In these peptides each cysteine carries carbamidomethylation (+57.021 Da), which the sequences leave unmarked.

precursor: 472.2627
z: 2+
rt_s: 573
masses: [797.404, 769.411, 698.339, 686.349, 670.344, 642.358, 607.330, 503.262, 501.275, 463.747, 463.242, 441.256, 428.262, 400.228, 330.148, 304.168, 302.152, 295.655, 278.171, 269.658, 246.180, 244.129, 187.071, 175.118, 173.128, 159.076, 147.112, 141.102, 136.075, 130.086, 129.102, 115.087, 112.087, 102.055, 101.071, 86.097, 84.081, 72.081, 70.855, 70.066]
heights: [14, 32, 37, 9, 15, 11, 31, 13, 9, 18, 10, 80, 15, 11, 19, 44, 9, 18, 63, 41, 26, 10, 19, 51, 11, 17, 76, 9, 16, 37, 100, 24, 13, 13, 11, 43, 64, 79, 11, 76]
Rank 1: RVANPCVK (confidence 95%)
PTMs: only the fixed ones
Calculated monoisotopic mass: 942.5069 Da
Precursor mass error: +4.2 ppm
Intensity explained: 60%
Bond coverage: 4 of 7
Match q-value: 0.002
Protein's organism: Homo sapiens
Neutral mass: 942.511 Da
Order not shown by the fragments: R1-N4
Fragment matches: 147.11 y1, 246.18 y2, 503.26 y4, 441.26 b4, 269.66 b5²⁺, 698.34 b6, 797.40 b7, 129.10 y1-H2O, 130.09 y1-NH3, 670.34 a6, 769.41 a7, 463.75 prec-NH3²⁺, 70.07 imm. P, 72.08 imm. V, 84.08 imm. K-NH3, 112.09 imm. R-NH3

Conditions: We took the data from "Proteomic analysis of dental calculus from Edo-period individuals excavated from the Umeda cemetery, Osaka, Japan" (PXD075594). The sample under study is from Homo sapiens. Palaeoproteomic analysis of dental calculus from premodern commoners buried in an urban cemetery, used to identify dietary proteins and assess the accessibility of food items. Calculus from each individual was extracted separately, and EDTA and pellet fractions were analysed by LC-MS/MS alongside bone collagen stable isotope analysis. Sample details: material: dental calculus (archaeological). Digested with trypsin. Acquired on Q Exactive Plus with HCD.